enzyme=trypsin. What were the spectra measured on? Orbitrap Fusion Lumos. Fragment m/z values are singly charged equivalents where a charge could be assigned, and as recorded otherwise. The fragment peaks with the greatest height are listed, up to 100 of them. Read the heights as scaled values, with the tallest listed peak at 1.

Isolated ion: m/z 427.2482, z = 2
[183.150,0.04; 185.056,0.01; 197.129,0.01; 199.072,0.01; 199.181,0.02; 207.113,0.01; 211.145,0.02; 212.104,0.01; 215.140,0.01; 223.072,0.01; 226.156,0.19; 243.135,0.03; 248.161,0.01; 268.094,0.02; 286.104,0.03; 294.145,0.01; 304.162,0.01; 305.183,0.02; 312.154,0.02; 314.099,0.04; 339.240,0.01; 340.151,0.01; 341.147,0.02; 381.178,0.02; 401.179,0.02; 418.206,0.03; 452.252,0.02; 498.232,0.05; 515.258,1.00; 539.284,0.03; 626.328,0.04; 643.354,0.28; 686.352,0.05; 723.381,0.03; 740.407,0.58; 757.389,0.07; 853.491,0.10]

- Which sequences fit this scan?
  {"LPKPNER": "secure"}

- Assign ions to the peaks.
  a2 = 183.150 | b2 = 211.145 | int(PN) = 212.104 | int(PK) = 226.156 | y2 = 304.162 | b3 = 339.240 | int(PNE) = 341.147 | y3-NH3 = 401.179 | y3 = 418.206 | y4-NH3 = 498.232 | y4 = 515.258 | y5-NH3 = 626.328 | y5 = 643.354 | y6-NH3 = 723.381 | y6 = 740.407 | p = 853.491